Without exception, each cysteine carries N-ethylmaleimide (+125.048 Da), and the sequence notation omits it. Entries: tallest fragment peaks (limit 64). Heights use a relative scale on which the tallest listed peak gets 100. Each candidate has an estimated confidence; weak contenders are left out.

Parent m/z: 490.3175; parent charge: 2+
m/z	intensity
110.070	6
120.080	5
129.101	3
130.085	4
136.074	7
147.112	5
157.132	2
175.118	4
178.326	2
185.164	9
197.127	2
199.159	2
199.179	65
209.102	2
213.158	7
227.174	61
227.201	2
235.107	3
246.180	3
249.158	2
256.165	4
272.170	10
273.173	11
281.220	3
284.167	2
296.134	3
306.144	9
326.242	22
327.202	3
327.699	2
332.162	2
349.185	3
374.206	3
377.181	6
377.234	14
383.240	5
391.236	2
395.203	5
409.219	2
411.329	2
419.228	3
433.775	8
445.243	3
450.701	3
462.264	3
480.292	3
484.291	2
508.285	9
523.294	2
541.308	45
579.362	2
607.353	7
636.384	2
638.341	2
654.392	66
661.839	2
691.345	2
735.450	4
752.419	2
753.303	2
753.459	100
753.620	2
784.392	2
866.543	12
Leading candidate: LLVLGTHVK
Certainty: 0.99
Modifications: none; Calculated mass: 978.6226 Da; Error: -2.2 ppm; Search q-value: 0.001; Precursor neutral mass: 978.620 Da
Peak annotations: [(110.070, "H immonium"), (129.101, "y1-H2O"), (130.085, "y1-NH3"), (147.112, "y1"), (185.164, "int LV-CO"), (199.179, "a2"), (213.158, "int LV"), (227.174, "b2"), (246.180, "y2"), (296.134, "int GTH"), (326.242, "b3"), (327.699, "y6++"), (377.234, "y7++"), (383.240, "y3"), (395.203, "int GTHV"), (409.219, "int LGTH"), (433.775, "y8++"), (484.291, "y4"), (523.294, "y5-H2O"), (541.308, "y5"), (636.384, "y6-H2O"), (654.392, "y6"), (735.450, "y7-H2O"), (753.459, "y7"), (866.543, "y8")]

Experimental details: Species listed for the study: Yarrowia lipolytica and Rhodotorula toruloides. The digest was prepared with trypsin. Frag. method: HCD.